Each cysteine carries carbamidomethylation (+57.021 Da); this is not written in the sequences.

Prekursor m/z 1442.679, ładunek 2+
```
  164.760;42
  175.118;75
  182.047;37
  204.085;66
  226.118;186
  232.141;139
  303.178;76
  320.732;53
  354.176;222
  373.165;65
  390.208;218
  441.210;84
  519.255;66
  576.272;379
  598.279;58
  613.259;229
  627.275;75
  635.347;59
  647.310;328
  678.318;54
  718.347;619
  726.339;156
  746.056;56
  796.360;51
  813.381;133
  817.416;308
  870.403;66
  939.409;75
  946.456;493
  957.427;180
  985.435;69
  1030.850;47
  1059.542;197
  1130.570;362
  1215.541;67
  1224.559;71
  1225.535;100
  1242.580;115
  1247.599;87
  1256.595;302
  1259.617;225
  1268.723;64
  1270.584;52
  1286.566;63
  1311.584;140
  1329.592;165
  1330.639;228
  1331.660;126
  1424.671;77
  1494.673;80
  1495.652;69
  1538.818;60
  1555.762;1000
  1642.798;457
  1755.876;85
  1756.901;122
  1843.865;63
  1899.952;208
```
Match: VSGEPQQSGDGSLSPQAEAIEVAAGESAGR
How sure: very high
Modifications: none
Formula: C117H190N36O49
Bonds covered: 23 of 29
Measured neutral mass: 2883.343 Da
Residues whose order the peaks leave open: V1-E4, P5-Q6, G11-S12, P15-Q16
Ions assigned: 175.118: y1, 232.141: y2, 303.178: y3, 390.208: y4, 519.255: y5, 576.272: y6, 647.310: y7, 718.347: y8, 817.416: y9, 946.456: y10, 1059.542: y11, 1130.570: y12, 1259.617: y13, 1330.639: y14, 1555.762: y16, 1642.798: y17, 1755.876: y18, 1899.952: y20, 1256.595: y26^2, 373.165: b4, 598.279: b6, 726.339: b7, 813.381: b8, 870.403: b9, 985.435: b10, 1242.580: b13, 1329.592: b14, 1247.599: y26-H2O^2, 226.118: b3-H2O, 796.360: b8-NH3, 1224.559: b13-H2O, 1225.535: b13-NH3, 1311.584: b14-H2O, 957.427: a10, 354.176: internal PQQ, 441.210: internal PQQS, 613.259: internal PQQSGD

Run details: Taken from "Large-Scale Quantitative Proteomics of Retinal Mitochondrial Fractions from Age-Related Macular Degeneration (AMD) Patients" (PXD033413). The sample was sourced from Homo sapiens. Protein digestion was performed with trypsin. Which instrument? Orbitrap Fusion Lumos.